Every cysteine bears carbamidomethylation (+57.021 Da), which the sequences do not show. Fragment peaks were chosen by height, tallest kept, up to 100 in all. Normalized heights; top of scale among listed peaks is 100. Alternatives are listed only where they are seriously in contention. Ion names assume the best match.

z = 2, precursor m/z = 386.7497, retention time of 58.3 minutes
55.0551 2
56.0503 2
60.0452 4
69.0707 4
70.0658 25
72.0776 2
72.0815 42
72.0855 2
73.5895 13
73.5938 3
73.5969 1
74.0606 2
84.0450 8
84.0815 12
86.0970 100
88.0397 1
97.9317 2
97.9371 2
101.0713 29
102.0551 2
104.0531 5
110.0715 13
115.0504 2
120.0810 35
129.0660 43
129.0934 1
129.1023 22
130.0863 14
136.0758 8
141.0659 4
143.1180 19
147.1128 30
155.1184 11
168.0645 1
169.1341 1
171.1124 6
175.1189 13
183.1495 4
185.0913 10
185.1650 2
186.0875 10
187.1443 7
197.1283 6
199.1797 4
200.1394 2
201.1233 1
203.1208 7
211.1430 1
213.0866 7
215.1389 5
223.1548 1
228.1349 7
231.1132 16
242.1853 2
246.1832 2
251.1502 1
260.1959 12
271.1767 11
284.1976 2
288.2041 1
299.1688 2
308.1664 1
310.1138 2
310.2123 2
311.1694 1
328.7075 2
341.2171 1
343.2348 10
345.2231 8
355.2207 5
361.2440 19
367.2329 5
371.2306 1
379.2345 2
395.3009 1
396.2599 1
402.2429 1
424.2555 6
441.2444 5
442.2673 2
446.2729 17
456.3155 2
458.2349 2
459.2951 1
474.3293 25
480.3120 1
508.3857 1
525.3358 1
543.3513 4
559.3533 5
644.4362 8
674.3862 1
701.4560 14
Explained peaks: 147.1128: y1+ +K, 260.1959: y2+ +L, 361.2440: y3+ +T, 474.3293: y4+ +I, 644.4362: y6+ +GI, 701.4560: y7+ +G, 129.0660: b2+ +AG, 186.0875: b3+ +G, 299.1688: b4+ +I, 129.1023: y1-H2O+, 130.0863: y1-NH3+, 242.1853: y2-H2O+, 343.2348: y3-H2O+, 456.3155: y4-H2O+, 101.0713: a2+, 271.1767: a4+, 115.0504: GG internal, 143.1180: GI-CO internal, 171.1124: GI internal, 187.1443: IT-CO internal, 197.1283: IT-H2O internal, 215.1389: IT internal, 228.1349: GGI internal, 284.1976: GII internal, 341.2171: GGII internal, 74.0606: imm T, 84.0815: imm K-NH3, 86.0970: imm L/I
Peptide matches:
1) AGGIITLK - confident
Modifications: none | Elemental formula: C35H65N9O10 | Calculated mass: 771.4854 Da | Share of listed intensity explained: 55% | Backbone bonds with an ion: 7 of 7 | Taxon: Nematostella vectensis | Measured neutral mass: 771.485 Da

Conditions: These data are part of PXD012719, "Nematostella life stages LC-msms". organism=Nematostella vectensis. Digested with trypsin. Measured on Q Exactive (HCD).